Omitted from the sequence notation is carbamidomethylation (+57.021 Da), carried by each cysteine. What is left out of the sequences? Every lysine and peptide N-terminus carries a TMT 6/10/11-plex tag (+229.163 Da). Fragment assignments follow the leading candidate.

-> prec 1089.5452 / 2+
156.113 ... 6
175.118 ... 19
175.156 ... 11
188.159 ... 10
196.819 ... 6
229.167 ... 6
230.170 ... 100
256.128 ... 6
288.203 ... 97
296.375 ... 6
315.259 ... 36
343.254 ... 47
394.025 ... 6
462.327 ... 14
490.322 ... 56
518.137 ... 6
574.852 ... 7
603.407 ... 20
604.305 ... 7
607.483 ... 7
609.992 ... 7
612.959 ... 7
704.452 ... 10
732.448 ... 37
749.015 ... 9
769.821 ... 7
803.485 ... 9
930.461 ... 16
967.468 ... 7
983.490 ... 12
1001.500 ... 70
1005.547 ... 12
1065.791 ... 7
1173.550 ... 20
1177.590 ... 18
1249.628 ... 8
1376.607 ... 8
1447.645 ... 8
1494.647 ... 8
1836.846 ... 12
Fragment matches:
* 175.118 = y1
* 288.203 = y2
* 604.305 = y5
* 930.461 = y9
* 1001.500 = y10
* 1173.550 = y12
* 343.254 = b1
* 490.322 = b2
* 603.407 = b3
* 732.448 = b4
* 803.485 = b5
* 1005.547 = b7
* 1177.590 = b9
* 983.490 = y10-H2O
* 315.259 = a1
* 462.327 = a2
* 704.452 = a4
* 256.128 = int(PGT)
* 230.170 = cleaved tag
Peptide: LFLEASDGDAPGTANSDLR
Reliability: confident, 99%
Mods: only the fixed ones; Mass error: -2.1 ppm; Share of listed intensity explained: 79%; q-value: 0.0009; Species: Mus musculus; Observed mass: 2177.076 Da; Cleavage: one end was not made by the enzyme; Residues whose order the peaks leave open: S6-D7, G8-D9, P11-A14, N15-D17

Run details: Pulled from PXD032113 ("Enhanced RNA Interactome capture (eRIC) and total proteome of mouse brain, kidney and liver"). The sample comes from Mus musculus. Organ cryosections UV-crosslinked (254 nm) or not, lysed, poly(A) RNPs captured on LNA2.T beads and RNase-eluted; SP3 digestion, TMT10plex labelling, high-pH fractionation; nano-LC C18 on Orbitrap Fusion Lumos, positive DDA. The sample: strain: C57BL/6J; genotype: wild type. The enzyme used for digestion was trypsin. Acquired on Orbitrap Fusion Lumos.